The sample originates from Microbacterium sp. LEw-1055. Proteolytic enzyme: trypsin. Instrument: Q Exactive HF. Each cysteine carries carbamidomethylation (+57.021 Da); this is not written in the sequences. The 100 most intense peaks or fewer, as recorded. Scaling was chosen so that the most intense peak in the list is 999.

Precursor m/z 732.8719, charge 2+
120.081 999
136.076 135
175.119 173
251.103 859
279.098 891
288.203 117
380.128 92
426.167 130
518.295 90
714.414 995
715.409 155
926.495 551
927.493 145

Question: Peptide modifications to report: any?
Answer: Negative.

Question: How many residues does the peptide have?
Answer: A total of 12 residues.

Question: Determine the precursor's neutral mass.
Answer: 1463.729 Da, which is the difference m/z − 1.00728 multiplied by 2.

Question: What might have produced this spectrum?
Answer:
#1 DYFLPDPVTELR, secure, 99%

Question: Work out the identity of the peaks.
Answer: imm. F at 120.081; imm. Y at 136.076; y1 at 175.119; a2 at 251.103; b2 at 279.098; y2 at 288.203; b3 at 426.167; y4 at 518.295; y6 at 714.414; y8 at 926.495; y8 iso1 at 927.493